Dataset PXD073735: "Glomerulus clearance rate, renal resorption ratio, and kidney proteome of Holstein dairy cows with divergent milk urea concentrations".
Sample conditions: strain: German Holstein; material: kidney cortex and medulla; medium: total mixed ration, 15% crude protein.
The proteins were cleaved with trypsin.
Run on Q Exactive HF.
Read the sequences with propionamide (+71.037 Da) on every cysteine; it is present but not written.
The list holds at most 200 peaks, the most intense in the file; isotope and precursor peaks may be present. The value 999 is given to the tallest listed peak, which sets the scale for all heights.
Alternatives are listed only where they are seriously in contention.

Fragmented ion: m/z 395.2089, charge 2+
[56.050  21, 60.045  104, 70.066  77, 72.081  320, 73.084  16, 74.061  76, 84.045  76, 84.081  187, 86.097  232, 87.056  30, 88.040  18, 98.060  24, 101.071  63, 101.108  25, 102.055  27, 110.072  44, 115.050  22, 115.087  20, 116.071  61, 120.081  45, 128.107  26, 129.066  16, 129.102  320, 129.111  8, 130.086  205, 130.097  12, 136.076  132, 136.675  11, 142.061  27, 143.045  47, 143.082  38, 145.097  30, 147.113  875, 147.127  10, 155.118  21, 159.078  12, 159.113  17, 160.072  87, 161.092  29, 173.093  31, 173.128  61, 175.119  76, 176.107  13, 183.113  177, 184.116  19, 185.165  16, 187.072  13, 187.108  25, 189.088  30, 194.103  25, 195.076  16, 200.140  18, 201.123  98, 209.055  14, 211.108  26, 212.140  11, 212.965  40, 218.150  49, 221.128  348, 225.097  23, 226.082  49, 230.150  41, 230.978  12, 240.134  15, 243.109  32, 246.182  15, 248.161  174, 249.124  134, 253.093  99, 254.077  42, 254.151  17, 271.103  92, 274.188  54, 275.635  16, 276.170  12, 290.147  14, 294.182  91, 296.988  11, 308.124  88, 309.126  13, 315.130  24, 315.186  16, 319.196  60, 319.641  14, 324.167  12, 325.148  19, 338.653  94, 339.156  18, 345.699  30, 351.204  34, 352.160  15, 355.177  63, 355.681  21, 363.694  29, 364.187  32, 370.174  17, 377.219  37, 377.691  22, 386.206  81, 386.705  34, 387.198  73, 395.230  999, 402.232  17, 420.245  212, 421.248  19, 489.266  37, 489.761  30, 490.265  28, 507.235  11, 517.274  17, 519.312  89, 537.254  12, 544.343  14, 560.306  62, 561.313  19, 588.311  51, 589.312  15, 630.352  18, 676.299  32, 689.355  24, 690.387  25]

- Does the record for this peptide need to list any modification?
  Yes: formylation on the N-terminus.

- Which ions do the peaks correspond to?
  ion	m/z
V immonium	72.081
V immonium M+1	73.084
T immonium	74.061
Q-NH3 immonium	84.045
K-NH3 immonium	84.081
N immonium	87.056
Q immonium	101.071
K immonium	101.108
a1+	115.050
y1-H2O+	129.102
y1-NH3+	130.086
b1+	143.045
y1+	147.113
y2-H2O+	230.150
a2+	243.109
y2+	248.161
b2-H2O+	253.093
b2-NH3+	254.077
b2+	271.103
y6-H2O++	315.186
y3+	319.196
b3-H2O+	352.160
b3+	370.174
precursor-H2O++	386.206
precursor-H2O++ M+1	386.705
y4-H2O+	402.232
y4+	420.245
y4+ M+1	421.248
y5+	519.312
y6-NH3+	630.352

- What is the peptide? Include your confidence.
  [Formyl]-NQVTATK
Assignment confidence: probable, 90%